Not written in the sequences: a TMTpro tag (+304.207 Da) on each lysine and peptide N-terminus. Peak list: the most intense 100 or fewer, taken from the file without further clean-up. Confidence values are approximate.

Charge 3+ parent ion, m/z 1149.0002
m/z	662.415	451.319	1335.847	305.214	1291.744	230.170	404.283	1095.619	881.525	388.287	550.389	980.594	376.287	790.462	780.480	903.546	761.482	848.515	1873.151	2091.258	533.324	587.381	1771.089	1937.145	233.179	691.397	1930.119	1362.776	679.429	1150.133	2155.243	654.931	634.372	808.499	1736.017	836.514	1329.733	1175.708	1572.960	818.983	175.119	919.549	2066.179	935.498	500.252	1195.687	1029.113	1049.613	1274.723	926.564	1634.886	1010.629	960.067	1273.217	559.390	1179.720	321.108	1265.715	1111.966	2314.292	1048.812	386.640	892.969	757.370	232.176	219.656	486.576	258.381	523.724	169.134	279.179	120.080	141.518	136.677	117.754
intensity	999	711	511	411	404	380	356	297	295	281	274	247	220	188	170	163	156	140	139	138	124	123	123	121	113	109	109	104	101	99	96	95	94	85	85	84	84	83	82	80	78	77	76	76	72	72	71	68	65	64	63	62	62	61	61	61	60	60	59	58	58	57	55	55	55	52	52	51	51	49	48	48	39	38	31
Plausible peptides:
#1 VETGVLKP(ox)GMVVTFAPVN(deam)VTTEVK - 80%
#2 VETGVLKPGM(ox)VVTFAPVN(deam)VTTEVK - 20%
Source protein: Elongation factor 1-alpha 1 (Eef1a1, P10126)
Organism: Mus musculus
Fragment matches, assuming the first:
* 120.080 = F immonium
* 305.214 = intact tag
* 376.287 = a1+
* 404.283 = b1+
* 451.319 = y1+
* 500.252 = int(P(ox)GMVV)
* 533.324 = b2+
* 550.389 = y2+
* 634.372 = b3+
* 679.429 = y3+
* 691.397 = b4+
* 780.480 = y4+
* 790.462 = b5+
* 818.983 = b10++
* 881.525 = y5+
* 903.546 = b6+
* 960.067 = b13-NH3++
* 980.594 = y6+
* 1095.619 = y7+
* 1274.723 = y9-NH3+
* 1291.744 = y9+
* 1335.847 = b7+
* 1362.776 = y10+
* 1736.017 = b11+
* 2066.179 = b14-NH3+

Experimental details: Derived from Mus musculus. Experimental condition: strain: C57BL/6J; genotype: wild type; mixed in run: ages 6, 15, 24 and 30 months. Peptides were generated by digestion with trypsin. The experiment used Orbitrap Fusion Lumos as its mass spectrometer.